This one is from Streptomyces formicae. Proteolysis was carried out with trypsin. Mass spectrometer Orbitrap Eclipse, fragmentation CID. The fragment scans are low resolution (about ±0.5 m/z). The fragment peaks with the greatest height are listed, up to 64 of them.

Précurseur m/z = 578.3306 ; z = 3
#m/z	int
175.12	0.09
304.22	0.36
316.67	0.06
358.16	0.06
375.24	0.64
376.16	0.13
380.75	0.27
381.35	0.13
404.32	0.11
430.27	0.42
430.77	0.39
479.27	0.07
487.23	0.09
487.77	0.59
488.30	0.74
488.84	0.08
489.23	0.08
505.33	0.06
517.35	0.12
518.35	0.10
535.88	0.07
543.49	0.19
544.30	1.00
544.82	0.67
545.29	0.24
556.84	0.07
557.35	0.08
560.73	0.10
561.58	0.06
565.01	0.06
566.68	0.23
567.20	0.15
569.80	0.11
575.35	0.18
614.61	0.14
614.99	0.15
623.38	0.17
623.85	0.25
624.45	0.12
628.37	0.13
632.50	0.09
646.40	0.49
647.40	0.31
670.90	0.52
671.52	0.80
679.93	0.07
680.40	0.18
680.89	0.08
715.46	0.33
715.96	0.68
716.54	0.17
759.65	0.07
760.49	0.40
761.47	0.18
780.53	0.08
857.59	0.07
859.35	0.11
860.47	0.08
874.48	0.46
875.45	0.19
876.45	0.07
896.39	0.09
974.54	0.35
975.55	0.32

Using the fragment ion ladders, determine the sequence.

Precursor m/z = 578.3306, charge = 3+, neutral mass = 1731.970 Da.

y ions: C-terminus first, starting mass water plus a proton (19.018):
y1 175.12: +156.10 = R
y2 304.22: +129.10 = E
y3 375.24: +71.02 = A
y4 488.30: +113.06 = L/I
y5 575.35: +87.05 = S
y6 646.40: +71.05 = A
y7 759.65: +113.25 = L/I
y8 874.48: +114.83 = D
Gap from the last y ion to MH+: 858.50 = an unresolved gap

b ions read from the N-terminal end; the starting point is a proton (1.007):
b1 404.32: +403.31 = V with the terminal +304.21
b2 517.35: +113.03 = L/I
b3 632.50: +115.15 = D
b4 760.49: +127.99 = Q
b6 974.54: +214.05 = possibly D + V, or L/I + T (order not shown)

Between the cleavages of b 760.49 and y 874.48, by the precursor mass: 99.01 = V

Answer: the peptide is [TMTpro]-VLDQVDLASIAER, with calculated mass 1731.969 Da. Note that the steps do not separate L from I.

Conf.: 99%
Interpreted peaks: 544.30 b(7)^2; 488.30 y(4); 375.24 y(3); 670.90 b(10)-H2O^2; 646.40 y(6); 874.48 y(8); 760.49 b(4); 304.22 y(2); 974.54 b(6); 715.46 b(11)^2; 623.85 b(9)^2; 875.45 y(8)+i; 761.47 b(4)+i; 575.35 y(5); 614.61 b(9)-H2O^2; 628.37 y(6)-H2O; 376.16 y(3)+i; 517.35 b(2); 404.32 b(1); 632.50 b(3); 175.12 y(1); 487.23 y(9)^2; 557.35 y(5)-H2O; 679.93 b(10)^2; 759.65 y(7); 358.16 y(3)-NH3